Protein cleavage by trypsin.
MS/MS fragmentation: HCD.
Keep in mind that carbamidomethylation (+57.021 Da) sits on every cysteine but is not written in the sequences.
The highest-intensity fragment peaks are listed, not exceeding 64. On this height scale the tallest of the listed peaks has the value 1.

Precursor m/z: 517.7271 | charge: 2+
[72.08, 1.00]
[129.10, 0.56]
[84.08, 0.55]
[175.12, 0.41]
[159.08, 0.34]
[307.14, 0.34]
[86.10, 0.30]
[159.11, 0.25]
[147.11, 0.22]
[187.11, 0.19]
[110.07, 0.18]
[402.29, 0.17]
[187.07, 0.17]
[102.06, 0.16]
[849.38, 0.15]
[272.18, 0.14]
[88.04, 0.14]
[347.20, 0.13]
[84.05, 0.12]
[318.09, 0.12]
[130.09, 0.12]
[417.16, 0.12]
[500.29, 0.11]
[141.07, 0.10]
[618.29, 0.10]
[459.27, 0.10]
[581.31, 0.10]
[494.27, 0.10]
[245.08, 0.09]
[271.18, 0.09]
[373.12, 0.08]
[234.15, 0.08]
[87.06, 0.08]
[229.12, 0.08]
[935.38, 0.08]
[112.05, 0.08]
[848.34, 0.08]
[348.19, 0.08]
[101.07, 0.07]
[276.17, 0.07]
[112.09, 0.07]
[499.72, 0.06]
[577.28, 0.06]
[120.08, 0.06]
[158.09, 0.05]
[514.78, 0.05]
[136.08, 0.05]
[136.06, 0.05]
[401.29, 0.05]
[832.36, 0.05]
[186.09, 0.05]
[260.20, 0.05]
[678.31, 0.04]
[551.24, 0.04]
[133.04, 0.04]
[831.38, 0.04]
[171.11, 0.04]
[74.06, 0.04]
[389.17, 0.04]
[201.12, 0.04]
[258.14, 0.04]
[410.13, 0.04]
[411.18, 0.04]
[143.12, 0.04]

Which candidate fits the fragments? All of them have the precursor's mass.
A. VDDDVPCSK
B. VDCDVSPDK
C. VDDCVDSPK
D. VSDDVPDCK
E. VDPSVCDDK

The answer is D.

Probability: 0.99
Fragment assignments: 72.08 immonium V, 129.10 y1-H2O+, 84.08 immonium K-NH3, 307.14 y2+, 159.11 a2+, 147.11 y1+, 187.11 b2+, 88.04 immonium D, 318.09 internal SDD, 130.09 y1-NH3+, 417.16 b4+, 618.29 y5+, 373.12 internal PDC, 935.38 y8+, 848.34 y7+, 133.04 immonium C(cam), 389.17 a4+